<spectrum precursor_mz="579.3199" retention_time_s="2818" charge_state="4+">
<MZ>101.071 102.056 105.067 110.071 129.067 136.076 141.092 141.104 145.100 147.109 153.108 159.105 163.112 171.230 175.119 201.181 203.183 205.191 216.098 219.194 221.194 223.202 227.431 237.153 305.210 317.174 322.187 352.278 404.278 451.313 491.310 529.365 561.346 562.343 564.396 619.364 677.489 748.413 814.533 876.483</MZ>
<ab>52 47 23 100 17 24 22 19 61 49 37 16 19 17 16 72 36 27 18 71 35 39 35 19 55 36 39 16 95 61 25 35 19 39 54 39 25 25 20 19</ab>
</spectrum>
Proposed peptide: [+304.2054]-VSQEQFTASMSHLLK[+304.2054]
Chance of being right: 99%
Monoisotopic mass: 2313.2612 Da; Error: -4.6 ppm; Share of listed intensity explained: 42%; Bonds covered: 9 of 14; From protein: MTOR-associated protein MEAK7 (MEAK7, A0A452FQ52); Organism: Capra hircus
Annotated peaks: 101.071 (immonium Q); 102.056 (immonium E); 110.071 (immonium H); 305.210 (whole tag); 404.278 (b1+); 451.313 (y1+); 491.310 (b2+); 564.396 (y2+); 619.364 (b3+); 677.489 (y3+); 748.413 (b4+); 814.533 (y4+); 876.483 (b5+)

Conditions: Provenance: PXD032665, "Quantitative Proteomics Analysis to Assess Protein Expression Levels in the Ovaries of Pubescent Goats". The sample comes from Capra hircus. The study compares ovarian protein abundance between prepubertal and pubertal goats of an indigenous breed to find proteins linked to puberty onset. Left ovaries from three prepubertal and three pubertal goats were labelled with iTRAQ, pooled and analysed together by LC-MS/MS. The sample: strain: Anhui white goat; material: ovary; itraq mix: prepubertal and pubertal ovaries. Enzymatic digestion was performed using trypsin. MS used: Q Exactive HF.